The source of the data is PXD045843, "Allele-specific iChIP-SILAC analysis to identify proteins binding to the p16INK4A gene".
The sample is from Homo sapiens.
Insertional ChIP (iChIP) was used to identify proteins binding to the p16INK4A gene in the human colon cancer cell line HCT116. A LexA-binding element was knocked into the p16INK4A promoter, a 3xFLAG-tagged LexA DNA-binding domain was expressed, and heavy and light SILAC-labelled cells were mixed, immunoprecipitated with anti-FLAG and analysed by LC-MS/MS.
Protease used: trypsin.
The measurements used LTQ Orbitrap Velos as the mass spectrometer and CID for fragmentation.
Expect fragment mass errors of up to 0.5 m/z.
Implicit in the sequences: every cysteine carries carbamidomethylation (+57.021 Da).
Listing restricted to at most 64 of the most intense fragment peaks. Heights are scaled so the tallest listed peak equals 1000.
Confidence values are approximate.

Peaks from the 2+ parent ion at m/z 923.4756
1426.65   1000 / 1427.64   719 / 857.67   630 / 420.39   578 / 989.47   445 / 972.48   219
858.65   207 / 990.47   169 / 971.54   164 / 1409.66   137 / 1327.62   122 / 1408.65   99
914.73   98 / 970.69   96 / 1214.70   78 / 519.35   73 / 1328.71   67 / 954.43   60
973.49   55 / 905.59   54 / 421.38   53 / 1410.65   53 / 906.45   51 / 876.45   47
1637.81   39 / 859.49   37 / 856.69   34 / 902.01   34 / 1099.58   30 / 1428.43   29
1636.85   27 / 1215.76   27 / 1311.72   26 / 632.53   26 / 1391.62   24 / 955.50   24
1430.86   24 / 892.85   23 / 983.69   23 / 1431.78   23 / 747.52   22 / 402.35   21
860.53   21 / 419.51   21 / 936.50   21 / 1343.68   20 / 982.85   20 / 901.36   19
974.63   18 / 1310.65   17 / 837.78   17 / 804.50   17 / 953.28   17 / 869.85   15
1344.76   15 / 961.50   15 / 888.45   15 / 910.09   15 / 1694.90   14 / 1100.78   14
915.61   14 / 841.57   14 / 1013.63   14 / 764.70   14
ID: ATNESEDEIPQLVPIGK[Label:13C(6)], probability 0.99
Modified residues: a heavy SILAC label on K17
Formula: C73[13C]6H130N20O30
Calculated monoisotopic mass: 1844.9463 Da
Matched intensity: 85%
Bonds covered: 9 of 16
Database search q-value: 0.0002
Species: Homo sapiens
Neutral mass: 1844.937 Da
Residues the ladder does not order: A1-E4, E6-D7, P10-Q11, P14-I15, G16-K17
Assigned peaks:
420.39 → y4+
519.35 → y5+
632.53 → y6+
857.67 → y8+
970.69 → y9+
1099.58 → y10+
1343.68 → y12+
1430.86 → y13+
747.52 → b7+
876.45 → b8+
989.47 → b9+
1327.62 → b12+
1426.65 → b13+
1636.85 → b15+
402.35 → y4-H2O+
971.54 → b9-H2O+
972.48 → b9-NH3+
1408.65 → b13-H2O+
1409.66 → b13-NH3+
914.73 → parent-H2O++
421.38 → y4+ iso1
858.65 → y8+ iso1
973.49 → b9-NH3+ iso1
990.47 → b9+ iso1
1328.71 → b12+ iso1
1344.76 → y12+ iso1
1410.65 → b13-NH3+ iso1
1427.64 → b13+ iso1
1431.78 → y13+ iso1